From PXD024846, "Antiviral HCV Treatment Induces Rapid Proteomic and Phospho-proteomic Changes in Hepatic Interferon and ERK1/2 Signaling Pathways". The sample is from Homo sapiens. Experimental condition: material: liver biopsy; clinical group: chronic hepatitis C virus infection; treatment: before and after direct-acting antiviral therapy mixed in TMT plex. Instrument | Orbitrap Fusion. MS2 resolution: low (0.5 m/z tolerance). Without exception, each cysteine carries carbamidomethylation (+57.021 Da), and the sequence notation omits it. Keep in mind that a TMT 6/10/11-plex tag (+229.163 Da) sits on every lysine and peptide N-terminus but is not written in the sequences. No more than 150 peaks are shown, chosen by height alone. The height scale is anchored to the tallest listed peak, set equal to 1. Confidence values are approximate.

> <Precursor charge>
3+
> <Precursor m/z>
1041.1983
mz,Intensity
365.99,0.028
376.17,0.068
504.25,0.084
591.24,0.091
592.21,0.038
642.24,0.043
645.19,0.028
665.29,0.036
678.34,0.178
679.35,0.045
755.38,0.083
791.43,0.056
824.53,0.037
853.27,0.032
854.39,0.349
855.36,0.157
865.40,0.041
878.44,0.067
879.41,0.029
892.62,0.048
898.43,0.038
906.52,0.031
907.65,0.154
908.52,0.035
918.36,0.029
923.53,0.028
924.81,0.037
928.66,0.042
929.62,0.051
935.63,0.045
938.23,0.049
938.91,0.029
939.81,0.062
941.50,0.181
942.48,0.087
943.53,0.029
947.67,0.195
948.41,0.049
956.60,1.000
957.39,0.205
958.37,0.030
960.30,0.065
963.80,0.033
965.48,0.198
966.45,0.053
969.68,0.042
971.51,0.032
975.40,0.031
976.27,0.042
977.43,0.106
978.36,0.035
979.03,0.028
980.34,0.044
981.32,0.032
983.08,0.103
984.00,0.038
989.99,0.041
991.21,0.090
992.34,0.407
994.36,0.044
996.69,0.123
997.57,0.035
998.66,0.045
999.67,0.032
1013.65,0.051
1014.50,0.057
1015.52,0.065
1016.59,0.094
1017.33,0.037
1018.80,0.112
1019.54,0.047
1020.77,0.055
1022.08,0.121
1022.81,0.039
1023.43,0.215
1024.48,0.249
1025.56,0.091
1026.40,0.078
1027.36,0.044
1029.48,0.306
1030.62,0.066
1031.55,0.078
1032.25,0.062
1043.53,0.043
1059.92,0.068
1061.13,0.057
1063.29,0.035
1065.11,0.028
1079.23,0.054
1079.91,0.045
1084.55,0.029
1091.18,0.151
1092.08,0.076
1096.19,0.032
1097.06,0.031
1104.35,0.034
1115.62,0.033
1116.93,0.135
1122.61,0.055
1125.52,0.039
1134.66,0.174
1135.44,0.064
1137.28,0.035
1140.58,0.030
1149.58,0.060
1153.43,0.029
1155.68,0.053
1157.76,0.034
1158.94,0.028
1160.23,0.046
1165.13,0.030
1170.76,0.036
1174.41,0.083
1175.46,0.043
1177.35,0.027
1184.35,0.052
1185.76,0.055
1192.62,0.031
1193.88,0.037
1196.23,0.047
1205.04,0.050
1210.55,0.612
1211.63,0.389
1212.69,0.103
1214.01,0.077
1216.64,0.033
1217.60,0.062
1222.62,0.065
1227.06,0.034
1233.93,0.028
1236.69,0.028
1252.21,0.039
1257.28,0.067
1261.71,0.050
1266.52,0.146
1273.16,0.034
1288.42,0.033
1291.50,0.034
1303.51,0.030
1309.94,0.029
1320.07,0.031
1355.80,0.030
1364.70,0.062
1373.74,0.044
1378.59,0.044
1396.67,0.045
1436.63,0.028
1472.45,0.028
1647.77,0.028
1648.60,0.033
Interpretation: TPNNVVSTPAPS(+79.97)PDASQLASSLSSQK
Confidence: 95%
Modifications: phosphorylation on S12; Calculated monoisotopic mass: 3120.5746 Da; Share of listed intensity explained: 47%; Cleavages seen: 15 of 25; Taxon: Homo sapiens; Order taken from the database: T1-V5, T8-P9, P11-S12, P13-A15, S16-Q17, L18-A19
Fragment matches:
y16++: 956.60
b10: 1210.55
y17++: 992.34
b10 isotope: 1211.63
b6: 854.39
b8-H2O: 1024.48
y7: 965.48
b7: 941.50
y4: 678.34
y20++: 1134.66
b6 isotope: 855.36
y16-H3PO4++ or y15++: 907.65
y19++: 1091.18
b23++: 1266.52
b21-H3PO4++: 1116.93
y17-H2O++: 983.08
y3: 591.24
b8-H2O isotope: 1025.56
b7 isotope: 942.48
y2: 504.25
b5: 755.38
y1: 376.17
y6: 878.44
y11: 1364.70
y9: 1149.58
y5: 791.43
y7 isotope: 966.45
y4 isotope: 679.35
y3 isotope: 592.21
y14 isotope: 1648.60
b10-H2O: 1192.62
y14: 1647.77